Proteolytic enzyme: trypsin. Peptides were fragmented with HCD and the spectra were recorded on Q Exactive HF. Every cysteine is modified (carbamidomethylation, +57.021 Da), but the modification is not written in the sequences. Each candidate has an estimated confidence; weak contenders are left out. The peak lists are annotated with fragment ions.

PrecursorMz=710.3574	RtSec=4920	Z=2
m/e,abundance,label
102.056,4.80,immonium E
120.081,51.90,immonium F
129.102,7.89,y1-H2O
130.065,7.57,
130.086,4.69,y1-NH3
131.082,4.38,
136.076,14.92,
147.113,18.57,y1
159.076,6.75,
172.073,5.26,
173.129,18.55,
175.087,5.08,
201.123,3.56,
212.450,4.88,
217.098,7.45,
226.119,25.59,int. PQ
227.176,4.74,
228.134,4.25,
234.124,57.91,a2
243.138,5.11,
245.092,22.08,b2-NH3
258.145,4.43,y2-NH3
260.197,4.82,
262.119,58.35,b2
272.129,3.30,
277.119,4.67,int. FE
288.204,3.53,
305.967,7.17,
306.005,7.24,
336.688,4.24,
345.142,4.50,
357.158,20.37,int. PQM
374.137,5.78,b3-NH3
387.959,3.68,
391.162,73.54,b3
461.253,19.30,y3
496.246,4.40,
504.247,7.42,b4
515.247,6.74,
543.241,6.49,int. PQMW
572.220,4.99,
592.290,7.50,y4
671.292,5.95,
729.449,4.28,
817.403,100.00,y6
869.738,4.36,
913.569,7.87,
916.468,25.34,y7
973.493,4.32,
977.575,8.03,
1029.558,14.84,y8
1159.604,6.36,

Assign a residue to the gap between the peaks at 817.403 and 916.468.
The two peaks differ by 99.065; this matches valine (V), residue mass 99.068.

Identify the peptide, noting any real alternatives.
NFEIVPQMWQK, probability 0.99

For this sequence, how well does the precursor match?
The calculated value is m/z 710.3581, and the resulting error is -1.0 ppm.

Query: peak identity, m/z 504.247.
That's b4 at m/z 504.247, in other words the first 4 residues (NFEI), charge 1+.